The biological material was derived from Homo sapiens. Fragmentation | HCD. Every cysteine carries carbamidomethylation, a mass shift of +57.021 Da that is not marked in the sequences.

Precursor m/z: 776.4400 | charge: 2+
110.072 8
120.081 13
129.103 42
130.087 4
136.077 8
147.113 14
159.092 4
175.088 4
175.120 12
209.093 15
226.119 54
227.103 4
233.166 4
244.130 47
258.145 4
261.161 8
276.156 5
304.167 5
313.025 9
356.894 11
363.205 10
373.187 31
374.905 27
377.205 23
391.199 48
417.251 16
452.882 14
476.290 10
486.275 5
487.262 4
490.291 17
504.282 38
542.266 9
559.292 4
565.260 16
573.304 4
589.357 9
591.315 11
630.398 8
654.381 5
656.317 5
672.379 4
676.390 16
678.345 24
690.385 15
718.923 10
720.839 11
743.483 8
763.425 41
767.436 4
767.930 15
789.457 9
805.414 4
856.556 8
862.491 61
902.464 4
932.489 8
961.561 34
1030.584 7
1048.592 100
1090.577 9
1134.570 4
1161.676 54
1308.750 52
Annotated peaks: 120.081 (immonium F); 129.103 (y1-H2O); 130.087 (y1-NH3); 147.113 (y1); 226.119 (b2-H2O); 227.103 (b2-NH3); 233.166 (internal FL-CO); 244.130 (b2); 258.145 (y2-H2O); 261.161 (internal FL); 276.156 (y2); 363.205 (a3); 373.187 (b3-H2O); 377.205 (y3); 391.199 (b3); 476.290 (a4); 486.275 (b4-H2O); 487.262 (b4-NH3); 490.291 (y4); 504.282 (b4); 573.304 (b5-H2O); 589.357 (y5); 591.315 (b5); 672.379 (b6-H2O); 676.390 (y6); 690.385 (b6); 718.923 (y13^2); 763.425 (y7); 767.436 (parent-H2O^2); 767.930 (parent-NH3^2); 789.457 (b7); 862.491 (y8); 961.561 (y9); 1030.584 (y10-H2O); 1048.592 (y10); 1161.676 (y11); 1308.750 (y12)
ID: DKFLSVVSSVLTEK 99%
Mods: none | Molecular formula: C70H118N16O23 | Calculated monoisotopic mass: 1550.8556 Da | Explained intensity: 76% | Bonds covered: 13 of 13 | Order not shown by the fragments: none